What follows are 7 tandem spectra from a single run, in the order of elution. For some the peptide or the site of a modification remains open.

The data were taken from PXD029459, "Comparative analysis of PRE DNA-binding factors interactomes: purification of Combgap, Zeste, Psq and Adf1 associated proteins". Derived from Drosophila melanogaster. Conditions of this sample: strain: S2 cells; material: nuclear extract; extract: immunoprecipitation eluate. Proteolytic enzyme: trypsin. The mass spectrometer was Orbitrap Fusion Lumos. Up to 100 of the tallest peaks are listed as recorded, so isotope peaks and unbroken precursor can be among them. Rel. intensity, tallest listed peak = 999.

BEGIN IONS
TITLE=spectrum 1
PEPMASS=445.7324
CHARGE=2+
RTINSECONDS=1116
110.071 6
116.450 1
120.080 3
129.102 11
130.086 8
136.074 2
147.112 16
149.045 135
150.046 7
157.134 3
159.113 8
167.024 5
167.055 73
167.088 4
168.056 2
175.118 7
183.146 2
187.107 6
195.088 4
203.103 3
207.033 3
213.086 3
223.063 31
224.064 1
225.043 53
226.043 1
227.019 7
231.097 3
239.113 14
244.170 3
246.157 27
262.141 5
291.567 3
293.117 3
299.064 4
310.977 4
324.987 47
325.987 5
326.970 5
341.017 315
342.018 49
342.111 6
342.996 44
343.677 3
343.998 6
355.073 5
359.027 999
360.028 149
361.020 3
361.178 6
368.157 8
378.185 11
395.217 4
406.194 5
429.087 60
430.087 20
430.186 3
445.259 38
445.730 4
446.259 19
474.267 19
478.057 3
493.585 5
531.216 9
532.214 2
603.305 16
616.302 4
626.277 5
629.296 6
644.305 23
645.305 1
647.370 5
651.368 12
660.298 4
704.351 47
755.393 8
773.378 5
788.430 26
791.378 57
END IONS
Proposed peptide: VSTEIDAR [0.90]
Molecular formula: C36H63N11O15; Species: Drosophila melanogaster
Assigned peaks:
* 159.113 = a2
* 175.118 = y1
* 187.107 = b2
* 246.157 = y2
* 343.677 = y6-18^2+
* 361.178 = y3
* 445.730 = parent^2+
* 474.267 = y4
* 603.305 = y5
* 704.351 = y6
* 773.378 = y7-18
* 791.378 = y7

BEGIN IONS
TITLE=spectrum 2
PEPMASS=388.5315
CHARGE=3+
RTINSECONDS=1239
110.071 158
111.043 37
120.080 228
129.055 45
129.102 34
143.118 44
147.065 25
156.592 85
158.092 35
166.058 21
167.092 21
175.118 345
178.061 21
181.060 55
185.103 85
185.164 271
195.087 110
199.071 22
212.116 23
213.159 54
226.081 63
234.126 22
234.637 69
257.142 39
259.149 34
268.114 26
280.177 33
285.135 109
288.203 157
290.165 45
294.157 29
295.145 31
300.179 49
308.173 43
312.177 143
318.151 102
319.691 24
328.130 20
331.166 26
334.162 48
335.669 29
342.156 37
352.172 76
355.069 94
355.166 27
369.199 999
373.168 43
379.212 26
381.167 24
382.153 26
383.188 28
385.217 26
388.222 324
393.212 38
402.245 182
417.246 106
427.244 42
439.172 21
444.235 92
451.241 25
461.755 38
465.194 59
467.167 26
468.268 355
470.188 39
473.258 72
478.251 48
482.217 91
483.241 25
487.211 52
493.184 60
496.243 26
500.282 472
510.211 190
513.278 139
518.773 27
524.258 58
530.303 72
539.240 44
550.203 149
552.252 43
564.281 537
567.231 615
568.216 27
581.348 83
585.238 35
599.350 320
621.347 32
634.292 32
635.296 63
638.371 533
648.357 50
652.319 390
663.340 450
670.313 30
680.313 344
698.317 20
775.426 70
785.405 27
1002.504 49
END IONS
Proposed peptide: DKENFQNIR [0.90]
Molecular formula: C49H78N16O17; Species: Drosophila melanogaster
Assigned peaks:
* 120.080 = Imm-F
* 158.092 = y1-17
* 175.118 = y1
* 257.142 = y4-17^2+
* 288.203 = y2
* 355.166 = b3-18
* 373.168 = b3
* 385.217 = y3-17
* 402.245 = y3
* 470.188 = b4-17
* 487.211 = b4
* 513.278 = y4-17
* 530.303 = y4
Probable second peptide in the scan: ENFHGLVGHR [z=3] - y2 312.177, y3 369.199, y4 468.268, y5 581.348, b5 585.238, y6 638.371, y7 775.426

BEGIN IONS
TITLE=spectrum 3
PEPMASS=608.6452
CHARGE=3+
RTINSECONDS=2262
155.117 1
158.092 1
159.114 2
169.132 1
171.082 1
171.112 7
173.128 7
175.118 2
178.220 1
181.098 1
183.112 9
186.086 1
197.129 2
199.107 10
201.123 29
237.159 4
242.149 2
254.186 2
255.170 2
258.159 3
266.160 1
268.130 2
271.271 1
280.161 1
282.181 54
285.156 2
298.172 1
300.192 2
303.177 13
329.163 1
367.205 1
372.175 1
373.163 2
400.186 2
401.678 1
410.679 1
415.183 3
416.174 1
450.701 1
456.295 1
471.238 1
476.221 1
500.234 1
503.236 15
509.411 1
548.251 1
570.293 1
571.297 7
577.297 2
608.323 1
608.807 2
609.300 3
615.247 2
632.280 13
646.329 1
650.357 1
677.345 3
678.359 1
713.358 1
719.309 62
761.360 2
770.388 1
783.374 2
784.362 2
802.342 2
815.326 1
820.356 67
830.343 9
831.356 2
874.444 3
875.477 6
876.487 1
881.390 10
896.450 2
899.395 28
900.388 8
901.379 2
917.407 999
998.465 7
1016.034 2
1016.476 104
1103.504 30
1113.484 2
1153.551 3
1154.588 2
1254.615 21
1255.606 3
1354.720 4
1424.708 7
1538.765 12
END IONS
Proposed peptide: VWNAVTGAEIHSFQHK [0.60]
Assigned peaks:
* 258.159 = a2
* 266.160 = y2-18
* 471.238 = b4
* 570.293 = b5
* 577.297 = y10^2+
* 646.329 = y5
* 677.345 = y12^2+
* 783.374 = y6
* 1254.615 = y11
* 1424.708 = y13
* 1538.765 = y14

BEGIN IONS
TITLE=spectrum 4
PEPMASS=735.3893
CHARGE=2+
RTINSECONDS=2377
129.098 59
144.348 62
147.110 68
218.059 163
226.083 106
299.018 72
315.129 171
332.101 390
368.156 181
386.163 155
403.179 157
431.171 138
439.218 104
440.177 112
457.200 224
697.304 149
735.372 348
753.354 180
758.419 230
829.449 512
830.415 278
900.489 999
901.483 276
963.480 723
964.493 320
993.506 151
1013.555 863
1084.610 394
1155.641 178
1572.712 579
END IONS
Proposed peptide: ENAAAIAAAANAAAAAK [0.90]
Molecular formula: C61H104N20O22; Species: Drosophila melanogaster
Assigned peaks:
* 147.110 = y1
* 226.083 = b2-18
* 315.129 = b3
* 368.156 = b4-18
* 386.163 = b4
* 440.177 = b5-17
* 457.200 = b5
* 758.419 = y9
* 829.449 = y10
* 900.489 = y11
* 1013.555 = y12
* 1084.610 = y13
* 1155.641 = y14

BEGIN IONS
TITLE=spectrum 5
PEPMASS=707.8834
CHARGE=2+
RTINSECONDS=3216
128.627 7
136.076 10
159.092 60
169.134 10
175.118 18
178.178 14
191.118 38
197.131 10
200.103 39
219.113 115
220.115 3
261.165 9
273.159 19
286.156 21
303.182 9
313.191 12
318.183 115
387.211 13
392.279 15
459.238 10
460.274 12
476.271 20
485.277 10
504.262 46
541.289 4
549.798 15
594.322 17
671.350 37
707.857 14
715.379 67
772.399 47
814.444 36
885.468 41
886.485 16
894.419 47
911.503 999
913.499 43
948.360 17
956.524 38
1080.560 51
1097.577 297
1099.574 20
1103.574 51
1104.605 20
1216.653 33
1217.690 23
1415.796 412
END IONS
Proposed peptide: AFVWPVGQQVQR [0.99]
Molecular formula: C66H99N19O16; Species: Drosophila melanogaster
Assigned peaks:
* 159.092 = Imm-W
* 175.118 = y1
* 191.118 = a2
* 219.113 = b2
* 220.115 = b2 isotope
* 286.156 = y2-17
* 303.182 = y2
* 318.183 = b3
* 504.262 = b4
* 715.379 = y6
* 814.444 = y7
* 885.468 = b8
* 911.503 = y8
* 1080.560 = y9-17
* 1097.577 = y9

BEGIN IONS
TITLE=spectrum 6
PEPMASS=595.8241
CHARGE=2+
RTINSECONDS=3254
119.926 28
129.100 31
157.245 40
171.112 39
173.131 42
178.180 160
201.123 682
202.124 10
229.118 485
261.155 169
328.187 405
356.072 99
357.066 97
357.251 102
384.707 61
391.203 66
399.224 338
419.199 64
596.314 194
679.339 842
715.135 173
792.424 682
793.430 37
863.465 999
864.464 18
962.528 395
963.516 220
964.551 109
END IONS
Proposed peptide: DIVAIGFDVNK [0.99]
Molecular formula: C54H87N13O17; Species: Drosophila melanogaster
Assigned peaks:
* 171.112 = int(VA)
* 201.123 = a2
* 202.124 = a2 isotope
* 229.118 = b2
* 261.155 = y2
* 328.187 = b3
* 399.224 = b4
* 679.339 = y6
* 792.424 = y7
* 793.430 = y7 isotope
* 863.465 = y8
* 864.464 = y8 isotope
* 962.528 = y9

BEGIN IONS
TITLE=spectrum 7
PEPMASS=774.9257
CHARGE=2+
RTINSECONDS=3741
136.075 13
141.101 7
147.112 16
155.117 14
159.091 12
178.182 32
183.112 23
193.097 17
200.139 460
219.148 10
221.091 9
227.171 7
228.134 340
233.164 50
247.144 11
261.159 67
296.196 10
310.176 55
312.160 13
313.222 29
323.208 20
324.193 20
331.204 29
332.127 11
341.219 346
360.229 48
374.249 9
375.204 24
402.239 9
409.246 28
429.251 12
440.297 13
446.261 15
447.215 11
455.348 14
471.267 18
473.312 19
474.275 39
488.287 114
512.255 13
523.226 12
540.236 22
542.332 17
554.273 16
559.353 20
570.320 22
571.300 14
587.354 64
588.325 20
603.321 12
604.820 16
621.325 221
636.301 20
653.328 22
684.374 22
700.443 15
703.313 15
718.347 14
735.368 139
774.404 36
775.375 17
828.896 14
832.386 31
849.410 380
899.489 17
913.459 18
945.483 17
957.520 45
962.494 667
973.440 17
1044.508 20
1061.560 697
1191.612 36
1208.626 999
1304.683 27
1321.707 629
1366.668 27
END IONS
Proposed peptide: NILFVINNPDVYK [0.99]
Molecular formula: C73H113N17O20; Species: Drosophila melanogaster
Assigned peaks:
* 136.075 = Imm-Y
* 147.112 = y1
* 200.139 = a2
* 219.148 = int(FV-28)
* 228.134 = b2
* 233.164 = int(LF-28)
* 247.144 = int(FV)
* 261.159 = int(LF)
* 310.176 = y2
* 313.222 = a3
* 323.208 = b3-18
* 324.193 = b3-17
* 341.219 = b3
* 360.229 = int(LFV)
* 409.246 = y3
* 473.312 = int(ILFV)
* 488.287 = b4
* 587.354 = b5
* 603.321 = y5-18
* 604.820 = y10^2+
* 621.325 = y5
* 700.443 = b6
* 718.347 = y6-17
* 735.368 = y6
* 832.386 = y7-17
* 849.410 = y7
* 962.494 = y8
* 1061.560 = y9
* 1191.612 = y10-17
* 1208.626 = y10
* 1304.683 = y11-17
* 1321.707 = y11